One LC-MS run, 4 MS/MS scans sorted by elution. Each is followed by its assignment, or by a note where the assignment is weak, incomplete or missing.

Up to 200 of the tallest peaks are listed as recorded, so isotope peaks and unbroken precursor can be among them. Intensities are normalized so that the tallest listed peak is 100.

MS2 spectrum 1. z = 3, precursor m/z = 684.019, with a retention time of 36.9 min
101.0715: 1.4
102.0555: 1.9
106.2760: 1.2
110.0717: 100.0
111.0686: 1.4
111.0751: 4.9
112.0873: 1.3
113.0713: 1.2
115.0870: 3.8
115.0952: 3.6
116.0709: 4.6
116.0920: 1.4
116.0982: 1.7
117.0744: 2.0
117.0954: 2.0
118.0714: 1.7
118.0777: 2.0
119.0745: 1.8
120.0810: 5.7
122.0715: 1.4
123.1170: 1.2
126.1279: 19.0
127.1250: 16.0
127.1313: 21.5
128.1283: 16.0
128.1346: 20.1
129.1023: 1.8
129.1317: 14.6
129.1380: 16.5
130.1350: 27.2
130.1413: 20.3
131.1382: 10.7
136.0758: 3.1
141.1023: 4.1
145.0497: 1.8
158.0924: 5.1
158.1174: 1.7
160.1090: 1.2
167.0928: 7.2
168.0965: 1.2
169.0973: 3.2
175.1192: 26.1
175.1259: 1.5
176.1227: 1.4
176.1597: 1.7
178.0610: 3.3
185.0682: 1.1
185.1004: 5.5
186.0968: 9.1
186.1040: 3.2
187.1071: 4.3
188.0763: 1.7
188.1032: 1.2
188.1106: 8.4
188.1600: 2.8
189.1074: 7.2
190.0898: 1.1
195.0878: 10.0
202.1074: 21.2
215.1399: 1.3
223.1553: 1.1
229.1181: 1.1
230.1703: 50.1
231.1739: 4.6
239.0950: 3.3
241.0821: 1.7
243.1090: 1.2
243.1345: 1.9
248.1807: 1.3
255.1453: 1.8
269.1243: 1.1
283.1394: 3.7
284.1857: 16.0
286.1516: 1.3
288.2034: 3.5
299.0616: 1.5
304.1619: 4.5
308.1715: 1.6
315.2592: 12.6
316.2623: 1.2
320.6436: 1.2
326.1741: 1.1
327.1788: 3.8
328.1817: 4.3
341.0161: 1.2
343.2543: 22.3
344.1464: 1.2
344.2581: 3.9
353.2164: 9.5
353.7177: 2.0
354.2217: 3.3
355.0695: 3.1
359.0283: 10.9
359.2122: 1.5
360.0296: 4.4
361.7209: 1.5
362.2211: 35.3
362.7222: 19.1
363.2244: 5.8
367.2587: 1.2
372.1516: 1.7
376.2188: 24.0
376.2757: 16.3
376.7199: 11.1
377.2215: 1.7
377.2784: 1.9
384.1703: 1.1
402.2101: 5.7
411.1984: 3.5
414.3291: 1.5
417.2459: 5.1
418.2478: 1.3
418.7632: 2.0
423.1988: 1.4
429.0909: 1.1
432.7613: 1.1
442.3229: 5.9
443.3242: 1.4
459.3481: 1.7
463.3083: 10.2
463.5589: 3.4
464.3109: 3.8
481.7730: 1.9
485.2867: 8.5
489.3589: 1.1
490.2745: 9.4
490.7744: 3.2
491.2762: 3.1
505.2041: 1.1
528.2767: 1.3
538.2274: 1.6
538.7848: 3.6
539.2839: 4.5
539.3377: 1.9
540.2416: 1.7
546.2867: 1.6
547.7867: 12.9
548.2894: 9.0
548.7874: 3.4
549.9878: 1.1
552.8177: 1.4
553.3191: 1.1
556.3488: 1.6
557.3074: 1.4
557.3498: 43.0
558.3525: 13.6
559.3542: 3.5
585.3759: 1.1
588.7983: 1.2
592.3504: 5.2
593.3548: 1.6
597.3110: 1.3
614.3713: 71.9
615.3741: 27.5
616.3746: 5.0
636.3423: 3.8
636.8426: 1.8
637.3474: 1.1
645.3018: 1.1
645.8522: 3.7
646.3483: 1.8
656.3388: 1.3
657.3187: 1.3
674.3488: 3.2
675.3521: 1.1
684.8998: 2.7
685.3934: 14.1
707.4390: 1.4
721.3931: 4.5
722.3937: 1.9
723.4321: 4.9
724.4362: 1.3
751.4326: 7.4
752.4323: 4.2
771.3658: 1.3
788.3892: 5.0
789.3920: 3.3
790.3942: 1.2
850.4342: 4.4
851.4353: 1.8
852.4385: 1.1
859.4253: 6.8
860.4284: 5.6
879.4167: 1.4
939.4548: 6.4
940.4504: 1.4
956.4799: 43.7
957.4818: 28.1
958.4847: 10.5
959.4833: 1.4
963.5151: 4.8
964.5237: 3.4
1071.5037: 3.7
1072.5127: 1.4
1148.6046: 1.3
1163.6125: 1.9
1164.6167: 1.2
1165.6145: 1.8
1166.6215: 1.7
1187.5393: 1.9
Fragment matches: 175.1192 y1, 304.1619 y2, 417.2459 y3, 546.2867 y4, 674.3488 y5, 788.3892 y6, 859.4253 y7, 956.4799 y8, 1071.5037 y9, 343.2543 b1, 442.3229 b2, 557.3498 b3, 614.3713 b4, 751.4326 b5, 376.2188 b5²⁺, 432.7613 b6²⁺, 490.2745 b7²⁺, 547.7867 b8²⁺, 158.0924 y1-NH3, 286.1516 y2-H2O, 528.2767 y4-H2O, 656.3388 y5-H2O, 657.3187 y5-NH3, 771.3658 y6-NH3, 939.4548 y8-NH3, 539.3377 b3-H2O, 538.7848 b8-H2O²⁺, 315.2592 a1, 414.3291 a2, 723.4321 a5, 141.1023 int(PA-CO), 167.0928 int(GH-CO), 169.0973 int(PA), 195.0878 int(GH), 215.1399 int(EI-CO), 229.1181 int(LD), 243.1090 int(NQ), 243.1345 int(EI), 283.1394 int(PAN), 308.1715 int(GHL), 344.1464 int(LDD), 372.1516 int(NQE), 411.1984 int(PANQ), 423.1988 int(DGHL), 540.2416 int(PANQE), 101.0715 immonium Q, 102.0555 immonium E, 110.0717 immonium H, 112.0873 immonium R-NH3, 230.1703 cleaved tag, 126.1279 reporter, 127.1250 reporter, 127.1313 reporter, 128.1283 reporter, 128.1346 reporter, 129.1317 reporter, 129.1380 reporter, 130.1350 reporter, 130.1413 reporter, 131.1382 reporter, 111.0751 immonium H iso1, 168.0965 int(GH-CO) iso1, 176.1227 y1 iso1, 231.1739 cleaved tag iso1, 316.2623 a1 iso1, 344.2581 b1 iso1, 376.7199 b5²⁺ iso1, 377.2215 b5²⁺ iso2, 418.2478 y3 iso1, 443.3242 b2 iso1, 490.7744 b7²⁺ iso1, 491.2762 b7²⁺ iso2, 539.2839 b8-H2O²⁺ iso1, 548.2894 b8²⁺ iso1, 548.7874 b8²⁺ iso2, 558.3525 b3 iso1, 559.3542 b3 iso2, 615.3741 b4 iso1, 616.3746 b4 iso2, 675.3521 y5 iso1, 724.4362 a5 iso1, 752.4323 b5 iso1, 789.3920 y6 iso1, 790.3942 y6 iso2, 860.4284 y7 iso1, 940.4504 y8-NH3 iso1, 957.4818 y8 iso1, 958.4847 y8 iso2, 959.4833 y8 iso3, 1072.5127 y9 iso1
Match: (tmt)-IVDGHLDDPANQEIER, probability 0.75

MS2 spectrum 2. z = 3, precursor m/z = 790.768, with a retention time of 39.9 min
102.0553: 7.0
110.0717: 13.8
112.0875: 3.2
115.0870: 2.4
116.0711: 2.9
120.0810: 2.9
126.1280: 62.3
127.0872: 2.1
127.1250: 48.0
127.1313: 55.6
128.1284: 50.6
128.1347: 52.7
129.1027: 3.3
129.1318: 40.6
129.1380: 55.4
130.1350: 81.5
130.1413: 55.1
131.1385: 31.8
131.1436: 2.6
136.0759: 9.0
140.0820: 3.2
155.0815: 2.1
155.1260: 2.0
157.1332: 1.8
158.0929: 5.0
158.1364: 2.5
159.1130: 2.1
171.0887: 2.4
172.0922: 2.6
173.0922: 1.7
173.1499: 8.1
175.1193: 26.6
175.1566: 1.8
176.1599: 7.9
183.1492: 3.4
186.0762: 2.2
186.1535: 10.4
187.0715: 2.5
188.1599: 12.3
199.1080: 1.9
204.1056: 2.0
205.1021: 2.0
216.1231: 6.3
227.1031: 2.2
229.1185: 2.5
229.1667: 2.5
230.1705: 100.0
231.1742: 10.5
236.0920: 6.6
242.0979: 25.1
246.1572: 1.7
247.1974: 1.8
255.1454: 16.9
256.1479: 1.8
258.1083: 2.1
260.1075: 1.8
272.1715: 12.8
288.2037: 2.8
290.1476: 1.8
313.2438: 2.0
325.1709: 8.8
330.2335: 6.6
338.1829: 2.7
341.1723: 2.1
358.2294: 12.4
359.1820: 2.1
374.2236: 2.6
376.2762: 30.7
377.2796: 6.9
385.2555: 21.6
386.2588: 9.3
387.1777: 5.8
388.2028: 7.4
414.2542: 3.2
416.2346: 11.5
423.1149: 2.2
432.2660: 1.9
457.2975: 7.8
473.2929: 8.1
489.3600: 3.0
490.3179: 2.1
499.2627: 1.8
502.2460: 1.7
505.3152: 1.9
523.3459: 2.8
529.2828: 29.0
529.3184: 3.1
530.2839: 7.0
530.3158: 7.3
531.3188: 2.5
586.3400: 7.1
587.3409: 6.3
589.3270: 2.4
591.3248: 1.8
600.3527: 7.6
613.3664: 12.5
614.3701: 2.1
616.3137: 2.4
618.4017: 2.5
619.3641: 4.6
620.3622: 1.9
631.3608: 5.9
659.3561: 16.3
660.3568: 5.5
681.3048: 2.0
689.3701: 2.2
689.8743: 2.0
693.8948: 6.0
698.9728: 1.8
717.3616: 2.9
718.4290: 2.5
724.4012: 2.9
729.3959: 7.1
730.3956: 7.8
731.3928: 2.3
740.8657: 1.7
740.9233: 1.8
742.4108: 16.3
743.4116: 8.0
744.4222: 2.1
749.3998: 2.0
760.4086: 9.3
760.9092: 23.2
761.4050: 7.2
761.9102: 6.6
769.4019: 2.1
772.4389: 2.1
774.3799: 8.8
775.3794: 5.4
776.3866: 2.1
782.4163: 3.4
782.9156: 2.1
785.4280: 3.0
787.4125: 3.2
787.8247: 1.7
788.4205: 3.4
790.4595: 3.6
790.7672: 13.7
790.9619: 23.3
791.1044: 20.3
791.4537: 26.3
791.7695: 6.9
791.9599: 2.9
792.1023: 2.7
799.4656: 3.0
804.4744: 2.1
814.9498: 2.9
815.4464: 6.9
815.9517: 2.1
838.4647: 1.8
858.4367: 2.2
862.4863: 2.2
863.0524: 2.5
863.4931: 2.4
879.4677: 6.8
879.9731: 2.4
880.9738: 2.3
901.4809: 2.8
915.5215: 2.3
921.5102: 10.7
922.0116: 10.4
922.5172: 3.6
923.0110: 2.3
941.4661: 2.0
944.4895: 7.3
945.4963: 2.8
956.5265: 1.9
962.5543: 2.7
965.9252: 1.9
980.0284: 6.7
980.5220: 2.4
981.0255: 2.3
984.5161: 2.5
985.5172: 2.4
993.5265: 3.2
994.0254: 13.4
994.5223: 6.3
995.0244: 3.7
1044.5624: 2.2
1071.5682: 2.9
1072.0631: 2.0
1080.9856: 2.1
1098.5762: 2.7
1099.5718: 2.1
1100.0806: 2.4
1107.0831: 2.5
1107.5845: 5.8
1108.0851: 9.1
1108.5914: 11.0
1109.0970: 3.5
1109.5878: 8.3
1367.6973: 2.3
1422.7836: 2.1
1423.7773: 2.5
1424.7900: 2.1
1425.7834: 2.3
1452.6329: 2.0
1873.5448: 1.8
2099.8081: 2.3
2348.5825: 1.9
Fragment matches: 175.1193 y1, 272.1715 y2, 385.2555 y3, 613.3664 y5, 742.4108 y6, 693.8948 y10²⁺, 921.5102 y15²⁺, 414.2542 b2, 529.2828 b3, 616.3137 b4, 717.3616 b5, 774.3799 b6, 984.5161 b8, 814.9498 b12²⁺, 879.4677 b13²⁺, 993.5265 b15²⁺, 158.0929 y1-NH3, 255.1454 y2-NH3, 724.4012 y6-H2O, 689.3701 a5, 956.5265 a8, 790.7672 precursor³⁺, 102.0553 immonium E, 112.0875 immonium R-NH3, 230.1705 cleaved tag, 126.1280 reporter, 127.1250 reporter, 127.1313 reporter, 128.1284 reporter, 128.1347 reporter, 129.1318 reporter, 129.1380 reporter, 130.1350 reporter, 130.1413 reporter, 131.1385 reporter, 131.1436 reporter, 231.1742 cleaved tag iso1, 256.1479 y2-NH3 iso1, 386.2588 y3 iso1, 530.2839 b3 iso1, 614.3701 y5 iso1, 743.4116 y6 iso1, 775.3794 b6 iso1, 776.3866 b6 iso2, 791.1044 precursor³⁺ iso1, 879.9731 b13²⁺ iso1, 922.0116 y15²⁺ iso1, 922.5172 y15²⁺ iso2, 923.0110 y15²⁺ iso3, 985.5172 b8 iso1
Match: (tmt)-PSDSTGPITAK(tmt)DEVELPR, probability 0.99

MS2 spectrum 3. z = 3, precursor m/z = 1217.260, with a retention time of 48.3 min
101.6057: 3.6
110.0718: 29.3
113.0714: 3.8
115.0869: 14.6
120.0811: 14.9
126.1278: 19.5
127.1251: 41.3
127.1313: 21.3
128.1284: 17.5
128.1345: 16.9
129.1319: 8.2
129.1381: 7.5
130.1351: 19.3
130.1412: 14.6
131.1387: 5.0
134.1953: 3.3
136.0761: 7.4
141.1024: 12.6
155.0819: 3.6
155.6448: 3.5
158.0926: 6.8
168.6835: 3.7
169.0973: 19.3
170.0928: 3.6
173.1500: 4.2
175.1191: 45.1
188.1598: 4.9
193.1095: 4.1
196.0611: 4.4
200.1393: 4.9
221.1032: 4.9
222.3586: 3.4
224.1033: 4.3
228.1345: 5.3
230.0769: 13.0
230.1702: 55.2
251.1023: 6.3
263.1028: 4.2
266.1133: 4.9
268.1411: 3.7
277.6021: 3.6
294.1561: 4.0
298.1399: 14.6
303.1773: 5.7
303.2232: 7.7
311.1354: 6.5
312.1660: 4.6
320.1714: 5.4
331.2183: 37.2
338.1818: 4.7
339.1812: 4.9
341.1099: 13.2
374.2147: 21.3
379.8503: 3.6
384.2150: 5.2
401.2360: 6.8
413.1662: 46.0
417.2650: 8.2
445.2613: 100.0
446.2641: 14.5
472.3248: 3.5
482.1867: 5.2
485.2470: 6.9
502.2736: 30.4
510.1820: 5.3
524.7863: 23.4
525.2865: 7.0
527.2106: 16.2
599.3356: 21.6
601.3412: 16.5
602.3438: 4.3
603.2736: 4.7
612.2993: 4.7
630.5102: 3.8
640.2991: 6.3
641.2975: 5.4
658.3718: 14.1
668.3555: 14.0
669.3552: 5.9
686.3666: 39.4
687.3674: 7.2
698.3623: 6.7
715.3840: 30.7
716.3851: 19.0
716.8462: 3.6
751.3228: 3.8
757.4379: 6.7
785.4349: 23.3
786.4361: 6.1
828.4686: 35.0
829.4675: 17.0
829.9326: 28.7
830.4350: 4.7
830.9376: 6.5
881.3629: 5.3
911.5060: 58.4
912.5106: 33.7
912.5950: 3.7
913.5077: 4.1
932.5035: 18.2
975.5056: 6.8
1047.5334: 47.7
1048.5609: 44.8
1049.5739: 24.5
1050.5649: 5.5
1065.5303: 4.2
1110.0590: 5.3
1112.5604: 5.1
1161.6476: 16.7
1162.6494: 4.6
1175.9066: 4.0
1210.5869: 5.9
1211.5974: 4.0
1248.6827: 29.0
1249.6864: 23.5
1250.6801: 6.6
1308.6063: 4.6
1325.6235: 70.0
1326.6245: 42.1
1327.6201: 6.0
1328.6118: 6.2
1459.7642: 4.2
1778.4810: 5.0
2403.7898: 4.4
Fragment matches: 175.1191 y1, 303.1773 y2, 374.2147 y3, 502.2736 y4, 601.3412 y5, 715.3840 y6, 828.4686 y7, 975.5056 y8, 1112.5604 y9, 331.2183 b1, 445.2613 b2, 599.3356 b4, 686.3666 b5, 785.4349 b6, 932.5035 b7, 1047.5334 b8, 1210.5869 b9, 1325.6235 b10, 158.0926 y1-NH3, 485.2470 y4-NH3, 698.3623 y6-NH3, 911.5060 y8-CH4SO, 1048.5609 y9-CH4SO, 1161.6476 y10-CH4SO, 1248.6827 y11-CH4SO, 668.3555 b5-H2O, 1308.6063 b10-NH3, 303.2232 a1, 417.2650 a2, 658.3718 a5, 757.4379 a6, 141.1024 int(PA-CO), 155.0819 int(PG), 169.0973 int(PA), 200.1393 int(IN-CO), 228.1345 int(IN), 263.1028 int(FD), 298.1399 int(PAE), 320.1714 int(SLH-H2O), 338.1818 int(SLH), 413.1662 int(DPAE), 603.2736 int(PGSVFD), 110.0718 immonium H, 120.0811 immonium F, 136.0761 immonium Y, 230.1702 cleaved tag, 126.1278 reporter, 127.1251 reporter, 127.1313 reporter, 128.1284 reporter, 128.1345 reporter, 129.1319 reporter, 129.1381 reporter, 130.1351 reporter, 130.1412 reporter, 131.1387 reporter, 446.2641 b2 iso1, 602.3438 y5 iso1, 669.3552 b5-H2O iso1, 687.3674 b5 iso1, 716.3851 y6 iso1, 786.4361 b6 iso1, 829.4675 y7 iso1, 912.5106 y8-CH4SO iso1, 913.5077 y8-CH4SO iso2, 1162.6494 y10-CH4SO iso1, 1211.5974 b9 iso1, 1249.6864 y11-CH4SO iso1, 1250.6801 y11-CH4SO iso2, 1326.6245 b10 iso1, 1327.6201 b10 iso2
Match: (tmt)-TNPGSVFDYDPAEDN(deam)IQSRSLHM(ox)INVQAQR picked at isotope +1, probability 0.50; (tmt)-TNPGSVFDYDPAEDNIQ(deam)SRSLHM(ox)INVQAQR picked at isotope +1, probability 0.25; (tmt)-TNPGSVFDYDPAEDNIQSRSLHM(ox)INVQAQR picked at isotope +2, probability 0.15
A deamidated peptide is hard to tell from a heavier isotope of the unmodified one.

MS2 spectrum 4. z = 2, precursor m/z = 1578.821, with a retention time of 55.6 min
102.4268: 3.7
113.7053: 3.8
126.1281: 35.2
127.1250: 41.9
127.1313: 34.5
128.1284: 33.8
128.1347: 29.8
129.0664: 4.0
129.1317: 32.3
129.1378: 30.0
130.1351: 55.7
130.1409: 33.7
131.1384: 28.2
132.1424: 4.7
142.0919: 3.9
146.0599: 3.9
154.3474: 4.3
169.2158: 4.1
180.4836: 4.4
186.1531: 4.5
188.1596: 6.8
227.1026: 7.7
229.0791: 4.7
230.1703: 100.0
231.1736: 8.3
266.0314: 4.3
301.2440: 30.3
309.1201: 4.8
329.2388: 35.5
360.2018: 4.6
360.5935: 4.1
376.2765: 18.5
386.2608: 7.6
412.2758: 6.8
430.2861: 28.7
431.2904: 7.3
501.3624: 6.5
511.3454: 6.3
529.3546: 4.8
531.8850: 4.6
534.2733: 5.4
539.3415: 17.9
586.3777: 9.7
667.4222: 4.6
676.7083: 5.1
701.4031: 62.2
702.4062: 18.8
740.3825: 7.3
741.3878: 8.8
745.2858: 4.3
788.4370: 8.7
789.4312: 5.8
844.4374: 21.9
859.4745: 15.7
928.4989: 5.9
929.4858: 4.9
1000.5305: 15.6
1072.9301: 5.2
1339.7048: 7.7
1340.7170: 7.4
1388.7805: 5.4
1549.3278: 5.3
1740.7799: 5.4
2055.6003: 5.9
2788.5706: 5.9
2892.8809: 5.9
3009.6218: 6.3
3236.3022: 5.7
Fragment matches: 376.2765 y1, 539.3415 y2, 844.4374 y4, 1000.5305 y6, 1339.7048 y9, 329.2388 b1, 430.2861 b2, 529.3546 b3, 586.3777 b4, 701.4031 b5, 788.4370 b6, 859.4745 b7, 740.3825 y3-NH3, 412.2758 b2-H2O, 511.3454 b3-H2O, 928.4989 b8-H2O, 301.2440 a1, 501.3624 a3, 129.0664 int(AG), 227.1026 int(PE), 230.1703 cleaved tag, 126.1281 reporter, 127.1250 reporter, 127.1313 reporter, 128.1284 reporter, 128.1347 reporter, 129.1317 reporter, 129.1378 reporter, 130.1351 reporter, 130.1409 reporter, 131.1384 reporter, 132.1424 reporter iso1, 231.1736 cleaved tag iso1, 431.2904 b2 iso1, 702.4062 b5 iso1, 1340.7170 y9 iso1
Match: (tmt)-VTVGDSASLQC(cam)QLAGTPEIGVSW(diox)YK(tmt), probability 0.90

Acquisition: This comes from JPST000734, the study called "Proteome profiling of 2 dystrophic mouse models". Taxon: Mus musculus. Experimental condition: strain: C57BL/6 background; material: tibialis anterior muscle; health: mixed: healthy and Duchenne muscular dystrophy models; time: 80 weeks of age; multiplexed genotypes: wild type, mdx, mdx52 (3 mice each); fraction: IEF fraction 36. Enzymatic digestion was performed using trypsin. The instrument in this experiment was Q Exactive; ions were fragmented by HCD.